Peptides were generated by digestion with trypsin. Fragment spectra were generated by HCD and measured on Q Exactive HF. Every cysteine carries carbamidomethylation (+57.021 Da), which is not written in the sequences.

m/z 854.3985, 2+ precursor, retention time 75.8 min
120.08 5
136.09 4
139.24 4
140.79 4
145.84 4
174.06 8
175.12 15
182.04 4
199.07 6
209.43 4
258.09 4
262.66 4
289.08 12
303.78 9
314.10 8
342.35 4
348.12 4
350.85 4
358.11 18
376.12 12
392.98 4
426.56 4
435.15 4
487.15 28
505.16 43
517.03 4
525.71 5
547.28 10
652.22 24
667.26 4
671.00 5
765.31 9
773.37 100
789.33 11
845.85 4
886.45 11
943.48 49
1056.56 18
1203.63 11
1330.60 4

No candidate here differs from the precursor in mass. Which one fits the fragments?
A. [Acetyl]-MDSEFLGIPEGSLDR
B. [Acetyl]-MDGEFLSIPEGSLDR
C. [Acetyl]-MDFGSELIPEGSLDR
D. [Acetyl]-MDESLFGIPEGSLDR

A, peptide [Acetyl]-MDSEFLGIPEGSLDR. The b and y ions that match come to 13 for A, 6 for B, 6 for C and 10 for D.

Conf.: 99%
Peak identities:
- F immonium, 120.08
- b1, 174.06
- y1, 175.12
- b2, 289.08
- a3, 348.12
- b3-H2O, 358.11
- b3, 376.12
- b4-H2O, 487.15
- b4, 505.16
- y5, 547.28
- b5, 652.22
- b6, 765.31
- y7, 773.37
- y8, 886.45
- y9, 943.48
- y10, 1056.56
- y11, 1203.63